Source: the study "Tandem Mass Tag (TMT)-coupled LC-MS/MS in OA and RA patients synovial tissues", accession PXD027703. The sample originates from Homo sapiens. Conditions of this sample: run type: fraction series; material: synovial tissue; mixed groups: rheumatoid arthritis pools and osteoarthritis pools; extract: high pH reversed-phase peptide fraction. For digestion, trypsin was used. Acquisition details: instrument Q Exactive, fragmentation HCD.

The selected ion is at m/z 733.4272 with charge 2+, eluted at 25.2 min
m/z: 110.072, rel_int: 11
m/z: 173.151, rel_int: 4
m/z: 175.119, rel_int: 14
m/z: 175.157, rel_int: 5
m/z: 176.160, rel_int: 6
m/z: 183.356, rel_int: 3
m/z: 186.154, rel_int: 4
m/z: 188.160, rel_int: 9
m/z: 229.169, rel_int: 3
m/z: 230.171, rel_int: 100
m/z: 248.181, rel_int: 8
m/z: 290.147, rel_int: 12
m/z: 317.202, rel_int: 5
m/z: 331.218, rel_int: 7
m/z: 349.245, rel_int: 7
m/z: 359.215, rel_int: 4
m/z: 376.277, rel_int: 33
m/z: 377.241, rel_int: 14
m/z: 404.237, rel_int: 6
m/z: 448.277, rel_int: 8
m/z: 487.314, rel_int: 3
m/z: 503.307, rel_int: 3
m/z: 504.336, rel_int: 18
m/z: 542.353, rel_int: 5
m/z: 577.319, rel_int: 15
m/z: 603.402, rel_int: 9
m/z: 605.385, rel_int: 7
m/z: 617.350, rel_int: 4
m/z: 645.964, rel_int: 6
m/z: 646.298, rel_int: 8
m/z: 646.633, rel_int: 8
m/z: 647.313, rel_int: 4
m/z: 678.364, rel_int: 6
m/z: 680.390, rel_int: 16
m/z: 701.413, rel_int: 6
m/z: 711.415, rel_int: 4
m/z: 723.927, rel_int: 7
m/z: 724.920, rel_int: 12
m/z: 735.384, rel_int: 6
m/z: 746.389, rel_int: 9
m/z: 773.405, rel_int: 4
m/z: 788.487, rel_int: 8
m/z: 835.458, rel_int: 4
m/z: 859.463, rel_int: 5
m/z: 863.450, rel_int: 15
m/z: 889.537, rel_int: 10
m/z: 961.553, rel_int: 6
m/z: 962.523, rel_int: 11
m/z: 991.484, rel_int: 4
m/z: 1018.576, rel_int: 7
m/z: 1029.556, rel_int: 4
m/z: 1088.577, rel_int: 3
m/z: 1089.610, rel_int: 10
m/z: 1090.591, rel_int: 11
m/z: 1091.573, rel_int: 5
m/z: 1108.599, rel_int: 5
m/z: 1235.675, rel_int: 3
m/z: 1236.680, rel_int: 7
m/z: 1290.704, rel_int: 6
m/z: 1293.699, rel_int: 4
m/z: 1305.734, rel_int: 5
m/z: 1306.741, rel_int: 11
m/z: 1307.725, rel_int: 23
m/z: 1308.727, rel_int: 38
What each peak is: y1 +K(+229.16) (376.277) | y2 +Q (504.336) | y3 +V (603.402) | y5 +GQ (788.487) | y6 +T (889.537) | y7 +E (1018.576) | y8 +A (1089.610) | b1 +(+229.16)-F (377.241) | b2 +A (448.277) | b3 +E (577.319) | b4 +T (678.364) | b5 +G (735.384) | b6 +Q (863.450) | b7 +V (962.523) | b8 +Q (1090.591) | y2-NH3 (487.314) | a1 (349.245) | a6 (835.458) | prec-NH3 2+ (724.920) | tag ion (230.171)
Possible peptides:
* (+229.16)-FAETGQVQK(+229.16): secure
Precursor mass error: +3.8 ppm
From protein: Clathrin heavy chain 1 (CLTC, Q00610)
Species: Homo sapiens
Precursor neutral mass: 1464.840 Da
Termini: one end was not made by the enzyme